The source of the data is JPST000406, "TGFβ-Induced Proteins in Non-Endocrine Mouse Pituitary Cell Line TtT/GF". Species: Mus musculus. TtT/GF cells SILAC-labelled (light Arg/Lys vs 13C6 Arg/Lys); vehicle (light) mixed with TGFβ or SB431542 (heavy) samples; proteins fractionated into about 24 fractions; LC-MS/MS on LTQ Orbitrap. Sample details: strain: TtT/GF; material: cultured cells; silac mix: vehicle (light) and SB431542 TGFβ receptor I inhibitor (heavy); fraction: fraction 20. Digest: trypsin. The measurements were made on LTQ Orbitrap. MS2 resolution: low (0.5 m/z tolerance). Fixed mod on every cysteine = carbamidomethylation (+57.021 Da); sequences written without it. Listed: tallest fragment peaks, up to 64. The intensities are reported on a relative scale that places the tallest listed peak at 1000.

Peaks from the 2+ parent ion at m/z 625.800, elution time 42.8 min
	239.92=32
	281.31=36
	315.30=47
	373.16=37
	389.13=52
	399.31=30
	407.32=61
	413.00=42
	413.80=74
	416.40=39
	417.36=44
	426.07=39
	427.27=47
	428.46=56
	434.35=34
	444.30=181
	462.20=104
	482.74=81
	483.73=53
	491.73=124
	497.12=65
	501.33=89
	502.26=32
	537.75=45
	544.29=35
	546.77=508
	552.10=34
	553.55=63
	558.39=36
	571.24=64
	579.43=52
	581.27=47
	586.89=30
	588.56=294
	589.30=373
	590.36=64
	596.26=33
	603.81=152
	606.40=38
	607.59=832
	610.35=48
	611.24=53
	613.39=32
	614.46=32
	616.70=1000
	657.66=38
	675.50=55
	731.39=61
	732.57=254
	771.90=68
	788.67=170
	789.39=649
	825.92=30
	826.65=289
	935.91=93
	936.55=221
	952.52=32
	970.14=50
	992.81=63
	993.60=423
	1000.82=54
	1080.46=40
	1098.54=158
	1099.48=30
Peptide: ASVGFGGSCFQK[+6.0201]
Probability: 0.99
Calculated mass: 1249.5857 Da
Matched intensity: 53%
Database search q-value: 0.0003
Precursor neutral mass: 1249.585 Da
Stretches of unproven order: A1-S2
Matched peaks: 281.31: y2, 428.46: y3, 588.56: y4, 675.50: y5, 732.57: y6, 789.39: y7, 936.55: y8, 993.60: y9, 546.77: y10^2, 315.30: b4, 462.20: b5, 1098.54: b11, 444.30: b5-H2O, 501.33: b6-H2O, 558.39: b7-H2O, 952.52: b10-H2O, 434.35: a5, 616.70: precursor-H2O^2, 502.26: b6-H2O iso1, 1099.48: b11 iso1